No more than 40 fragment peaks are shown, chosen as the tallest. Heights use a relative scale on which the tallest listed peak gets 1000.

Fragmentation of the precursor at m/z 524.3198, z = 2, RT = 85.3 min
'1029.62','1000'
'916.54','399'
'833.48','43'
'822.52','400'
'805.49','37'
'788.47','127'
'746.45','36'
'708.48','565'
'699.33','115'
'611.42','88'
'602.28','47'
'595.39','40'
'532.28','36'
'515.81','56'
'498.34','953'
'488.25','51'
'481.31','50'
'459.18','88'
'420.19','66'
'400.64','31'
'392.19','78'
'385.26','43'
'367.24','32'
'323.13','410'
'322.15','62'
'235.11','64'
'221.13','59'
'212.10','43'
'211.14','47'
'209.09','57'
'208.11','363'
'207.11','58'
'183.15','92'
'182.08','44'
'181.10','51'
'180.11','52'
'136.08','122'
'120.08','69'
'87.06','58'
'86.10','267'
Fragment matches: 498.34 y4+; 611.42 y5+ +L; 708.48 y6+ +P; 822.52 y7+ +N; 916.54 b8+; 481.31 y4-NH3+; 805.49 y7-NH3+; 208.11 b2-H2O+; 209.09 b2-NH3+; 322.15 b3-H2O+; 323.13 b3-NH3+; 420.19 b4-NH3+; 532.28 b5-H2O+; 183.15 PL-CO internal; 211.14 PL internal; 212.10 PN internal; 367.24 PLR internal; 86.10 immonium L/I; 87.06 immonium N
Match: QPNPLPLRL
Conf.: 99%
Other possibilities: -
Modifications: none
Calculated monoisotopic mass: 1046.6237 Da
Error: +1.3 ppm
Explained intensity: 64%
Protein match: Pericentriolar material 1 protein (PCM1, Q15154)
Position in protein: 1900-1908
Species: Homo sapiens
Neutral mass: 1046.625 Da

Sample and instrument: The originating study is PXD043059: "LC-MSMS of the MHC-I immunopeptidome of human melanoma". The biological source of the sample is Homo sapiens. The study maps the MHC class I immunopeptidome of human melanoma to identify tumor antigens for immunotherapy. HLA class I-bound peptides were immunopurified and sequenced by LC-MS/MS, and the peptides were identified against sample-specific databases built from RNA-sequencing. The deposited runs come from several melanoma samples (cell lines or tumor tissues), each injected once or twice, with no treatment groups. Tissue or cell lysis in CHAPS buffer, MHC I immunoprecipitation with W6/32 antibody beads, acid elution, C18 stage-tip peptide isolation; nanoLC-MS/MS on Orbitrap (Q Exactive HF / HF-X), positive mode, data-dependent acquisition. Conditions of this sample: extract: MHC class I immunoprecipitated peptides. No enzymatic digestion preceded the measurement of these peptides.